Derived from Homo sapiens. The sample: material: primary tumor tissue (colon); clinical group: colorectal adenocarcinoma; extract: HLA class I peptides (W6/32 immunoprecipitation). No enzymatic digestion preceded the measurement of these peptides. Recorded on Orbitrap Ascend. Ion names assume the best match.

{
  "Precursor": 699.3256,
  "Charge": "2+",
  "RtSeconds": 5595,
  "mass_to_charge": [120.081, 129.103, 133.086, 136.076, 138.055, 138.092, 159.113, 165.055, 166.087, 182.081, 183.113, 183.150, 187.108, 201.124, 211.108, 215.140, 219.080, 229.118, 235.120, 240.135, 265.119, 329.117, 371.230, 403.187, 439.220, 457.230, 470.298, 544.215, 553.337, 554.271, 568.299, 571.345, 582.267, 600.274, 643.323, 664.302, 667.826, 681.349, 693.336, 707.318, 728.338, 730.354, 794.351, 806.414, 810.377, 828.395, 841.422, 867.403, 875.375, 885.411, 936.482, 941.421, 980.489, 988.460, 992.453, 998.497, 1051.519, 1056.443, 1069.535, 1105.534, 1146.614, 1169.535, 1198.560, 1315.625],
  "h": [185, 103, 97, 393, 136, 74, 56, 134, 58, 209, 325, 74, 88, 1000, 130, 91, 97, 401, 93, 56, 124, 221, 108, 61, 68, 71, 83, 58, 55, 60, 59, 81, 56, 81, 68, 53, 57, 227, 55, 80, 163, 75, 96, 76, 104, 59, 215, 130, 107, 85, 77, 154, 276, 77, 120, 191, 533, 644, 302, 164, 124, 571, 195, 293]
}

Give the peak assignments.
a2	201.124
y9	1056.443
y10	1169.535
b10-H2O	1051.519
b2	229.118
Imm-Y	136.076
b10	1069.535
b9-H2O	980.489
y2	329.117
y1	182.081
b11-H2O	1198.560
b9	998.497
Imm-F	120.081
y10-CH4SO	1105.534
y8	941.421
b8-H2O	867.403
b2-H2O	211.108
y2-CH4SO	265.119
y9-CH4SO	992.453
b7-H2O	810.377
internal AM[Oxidation]	219.080
y7	794.351
b8	885.411
y6	707.318
y7-CH4SO	730.354
b4	457.230
b4-H2O	439.220
y6-CH4SO	643.323
b7	828.395

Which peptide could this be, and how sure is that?
EVIDFSHGLAM[Oxidation]Y
Posterior probability: 99%

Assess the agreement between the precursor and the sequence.
m/z (calc) = 699.3239; error = +2.4 ppm.